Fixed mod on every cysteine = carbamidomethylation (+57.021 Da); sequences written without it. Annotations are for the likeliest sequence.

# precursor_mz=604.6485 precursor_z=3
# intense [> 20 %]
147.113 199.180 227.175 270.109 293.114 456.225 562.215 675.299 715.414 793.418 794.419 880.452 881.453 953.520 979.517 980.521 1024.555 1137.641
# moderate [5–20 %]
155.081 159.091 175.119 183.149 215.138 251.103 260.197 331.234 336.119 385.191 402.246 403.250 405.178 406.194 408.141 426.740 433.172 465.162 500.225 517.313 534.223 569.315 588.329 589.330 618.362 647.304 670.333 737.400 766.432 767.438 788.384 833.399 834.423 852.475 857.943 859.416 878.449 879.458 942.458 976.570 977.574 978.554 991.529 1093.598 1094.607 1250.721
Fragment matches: y1 at 147.113, y2 at 260.197, y3 at 331.234, y4 at 517.313, y5 at 618.362, y6 at 715.414, y7 at 852.475, y7²⁺ at 426.740, y8 at 953.520, y9 at 1024.555, y10 at 1137.641, y11 at 1250.721, y15²⁺ at 857.943, b2 at 155.081, b3 at 270.109, b4 at 433.172, b5 at 562.215, b6 at 675.299, b7 at 788.384, b8 at 859.416, b9-H2O at 942.458, a4 at 405.178, a5 at 534.223, a6 at 647.304, int(GDY) at 336.119, int(YEI) at 406.194, int(DYE) at 408.141, int(PTWA) at 456.225, int(GDYE) at 465.162, immonium W at 159.091
Sequence: PGDYEILATHPTWALK
Conf.: 99%
Close rivals: n/a
Chemical formula: C85H126N20O24
Calculated mass: 1810.9254 Da
Share of listed intensity explained: 45%
Bond coverage: 15 of 15
Precursor neutral mass: 1810.924 Da
Stretches of unproven order: none

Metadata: The sample was prepared from Homo sapiens. Sample conditions: material: retinal pigment epithelium, organelle-enriched fraction; clinical group: early AMD (Minnesota Grading System stage 2). Proteolysis: trypsin. Note that the instrument was Orbitrap Fusion Lumos.